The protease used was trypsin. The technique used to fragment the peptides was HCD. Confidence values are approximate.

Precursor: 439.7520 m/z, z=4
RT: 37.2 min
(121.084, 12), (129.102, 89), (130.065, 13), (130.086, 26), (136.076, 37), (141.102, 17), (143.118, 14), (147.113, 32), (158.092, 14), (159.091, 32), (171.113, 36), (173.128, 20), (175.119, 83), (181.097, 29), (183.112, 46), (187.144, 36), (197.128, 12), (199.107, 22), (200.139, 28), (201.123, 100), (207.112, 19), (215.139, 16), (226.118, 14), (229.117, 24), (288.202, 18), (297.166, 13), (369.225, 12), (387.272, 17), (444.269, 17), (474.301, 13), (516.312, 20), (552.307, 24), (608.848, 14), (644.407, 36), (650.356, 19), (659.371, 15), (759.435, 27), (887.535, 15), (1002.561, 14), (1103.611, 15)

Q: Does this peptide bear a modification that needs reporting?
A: No.

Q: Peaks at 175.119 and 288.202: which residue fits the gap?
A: The spacing comes out at 113.083. That corresponds to leucine or isoleucine (L/I), residue mass 113.084.

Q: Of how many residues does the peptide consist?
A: 15 residues in total.

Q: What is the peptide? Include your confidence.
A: IDLPTLTDKDKEVIR
Reliability: 99%

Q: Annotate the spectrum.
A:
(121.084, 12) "n/a", (129.102, 89) "n/a", (130.065, 13) "n/a", (130.086, 26) "n/a", (136.076, 37) "n/a", (141.102, 17) "n/a", (143.118, 14) "n/a", (147.113, 32) "n/a", (158.092, 14) "y1-NH3", (159.091, 32) "n/a", (171.113, 36) "internal PT-CO", (173.128, 20) "n/a", (175.119, 83) "y1", (181.097, 29) "internal PT-H2O", (183.112, 46) "n/a", (187.144, 36) "internal TL-CO", (197.128, 12) "internal TL-H2O", (199.107, 22) "internal PT", (200.139, 28) "n/a", (201.123, 100) "a2", (207.112, 19) "n/a", (215.139, 16) "internal TL", (226.118, 14) "n/a", (229.117, 24) "b2", (288.202, 18) "y2", (297.166, 13) "n/a", (369.225, 12) "n/a", (387.272, 17) "y3", (444.269, 17) "y7^2+", (474.301, 13) "n/a", (516.312, 20) "y4", (552.307, 24) "y9^2+", (608.848, 14) "y10^2+", (644.407, 36) "y5", (650.356, 19) "y11-H2O^2+", (659.371, 15) "y11^2+", (759.435, 27) "y6", (887.535, 15) "y7", (1002.561, 14) "y8", (1103.611, 15) "y9"

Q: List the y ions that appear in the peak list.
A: y1, y2, y3, y4, y5, y6, y7, y8, y9, y10 and y11.

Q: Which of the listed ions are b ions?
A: b2.

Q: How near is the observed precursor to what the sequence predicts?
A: Error +0.6 ppm vs. calculated m/z 439.7517.